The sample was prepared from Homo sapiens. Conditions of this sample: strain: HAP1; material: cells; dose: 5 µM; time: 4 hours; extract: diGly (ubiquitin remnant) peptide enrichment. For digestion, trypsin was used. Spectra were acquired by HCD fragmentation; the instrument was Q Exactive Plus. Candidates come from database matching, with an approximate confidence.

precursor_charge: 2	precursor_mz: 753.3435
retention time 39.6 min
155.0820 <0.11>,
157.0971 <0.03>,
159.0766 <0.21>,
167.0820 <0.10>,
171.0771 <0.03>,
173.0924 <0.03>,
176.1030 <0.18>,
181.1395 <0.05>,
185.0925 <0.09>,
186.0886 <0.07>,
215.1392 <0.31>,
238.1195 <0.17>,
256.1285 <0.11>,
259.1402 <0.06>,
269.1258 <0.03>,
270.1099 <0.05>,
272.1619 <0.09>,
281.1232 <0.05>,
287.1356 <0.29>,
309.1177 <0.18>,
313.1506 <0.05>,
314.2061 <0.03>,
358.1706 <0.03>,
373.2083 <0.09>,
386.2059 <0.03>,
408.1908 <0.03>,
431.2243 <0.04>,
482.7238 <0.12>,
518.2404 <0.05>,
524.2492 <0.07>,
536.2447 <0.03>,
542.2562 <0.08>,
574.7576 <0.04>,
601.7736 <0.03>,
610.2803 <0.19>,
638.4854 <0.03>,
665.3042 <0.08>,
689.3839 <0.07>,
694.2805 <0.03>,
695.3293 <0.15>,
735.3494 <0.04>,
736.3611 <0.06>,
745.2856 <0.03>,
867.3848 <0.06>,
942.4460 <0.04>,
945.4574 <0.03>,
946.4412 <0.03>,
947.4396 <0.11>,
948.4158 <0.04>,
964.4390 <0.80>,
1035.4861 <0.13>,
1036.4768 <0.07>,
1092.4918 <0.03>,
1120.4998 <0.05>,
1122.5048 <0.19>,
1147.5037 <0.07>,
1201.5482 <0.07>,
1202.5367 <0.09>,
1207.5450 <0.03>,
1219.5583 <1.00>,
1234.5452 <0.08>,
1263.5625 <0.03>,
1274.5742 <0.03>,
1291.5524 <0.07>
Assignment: TGQPSAPGDTSVNGPV with a sodium ion in place of a proton (+21.982 Da); the site is not settled
Reliability: 90%
Protein: Serine/threonine-protein phosphatase 6 regulatory subunit 3 (PPP6R3, Q5H9R7); Position in protein: 858-873
What each peak is: int. PG (155.0820), int. PS-CO (157.0971), b2 (159.0766), int. PS-H2O (167.0820), int. PS (185.0925), int. GQ (186.0886), y2 (215.1392), int. PSA-H2O (238.1195), int. PSA (256.1285), a3 (259.1402), b3-H2O (269.1258), b3-NH3 (270.1099), y3 (272.1619), b3 (287.1356), int. QPS (313.1506), int. SVNG (358.1706), y4 (386.2059), b6-H2O (524.2492), b6 (542.2562), y9 (867.3848), y10 (964.4390), y11 (1035.4861), a12 (1092.4918), b12 (1120.4998), y12 (1122.5048), y13-H2O (1201.5482), y13-NH3 (1202.5367), y13 (1219.5583), b13 (1234.5452), a14 (1263.5625), b14 (1291.5524)